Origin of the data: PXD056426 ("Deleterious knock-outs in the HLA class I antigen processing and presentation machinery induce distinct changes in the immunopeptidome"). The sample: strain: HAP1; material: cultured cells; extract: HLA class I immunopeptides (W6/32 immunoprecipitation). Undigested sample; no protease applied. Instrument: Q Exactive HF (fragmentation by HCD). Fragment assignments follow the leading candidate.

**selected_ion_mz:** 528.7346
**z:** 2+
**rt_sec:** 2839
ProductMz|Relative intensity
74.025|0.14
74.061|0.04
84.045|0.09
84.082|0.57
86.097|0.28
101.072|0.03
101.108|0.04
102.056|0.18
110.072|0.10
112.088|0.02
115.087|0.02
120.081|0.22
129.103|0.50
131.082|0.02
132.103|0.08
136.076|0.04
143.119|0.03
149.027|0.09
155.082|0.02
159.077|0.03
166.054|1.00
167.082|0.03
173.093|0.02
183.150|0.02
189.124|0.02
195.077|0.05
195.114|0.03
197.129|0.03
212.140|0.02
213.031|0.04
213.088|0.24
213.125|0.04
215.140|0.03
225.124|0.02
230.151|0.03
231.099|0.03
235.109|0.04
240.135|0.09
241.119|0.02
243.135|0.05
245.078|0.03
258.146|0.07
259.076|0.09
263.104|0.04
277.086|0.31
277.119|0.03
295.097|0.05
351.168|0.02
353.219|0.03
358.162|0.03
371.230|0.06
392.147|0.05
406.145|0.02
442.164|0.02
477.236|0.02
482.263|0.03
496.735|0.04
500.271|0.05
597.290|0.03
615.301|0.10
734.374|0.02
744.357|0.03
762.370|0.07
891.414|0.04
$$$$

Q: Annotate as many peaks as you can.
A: 166.05 y1, 295.10 y2, 442.16 y3, 258.15 b2, 371.23 b3, 500.27 b4, 615.30 b5, 762.37 b6, 891.41 b7, 231.10 y2-CH4SO, 277.09 y2-H2O, 240.14 b2-H2O, 241.12 b2-NH3, 353.22 b3-H2O, 482.26 b4-H2O, 597.29 b5-H2O, 744.36 b6-H2O, 101.11 a1, 230.15 a2, 734.37 a6, 496.74 prec-CH4SO(2+), 215.14 int(EL-CO), 225.12 int(EL-H2O), 235.11 int(DF-CO), 243.14 int(EL), 245.08 int(ED), 263.10 int(DF), 277.12 int(FE), 358.16 int(LED), 392.15 int(EDF), 84.05 imm(E-H2O), 84.08 imm(K-NH3), 86.10 imm(L/I), 102.06 imm(E), 120.08 imm(F)

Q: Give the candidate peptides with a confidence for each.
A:
#1 KELEDFEM(ox) - secure

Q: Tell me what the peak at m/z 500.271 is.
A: m/z 500.271 is assigned as b4, that is, the first 4 residues (KELE), charge 1+.

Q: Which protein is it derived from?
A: ATP-binding cassette sub-family F member 2 (ABCF2, Q9UG63), residues 58 to 65.

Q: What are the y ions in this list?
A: y1, y2 and y3.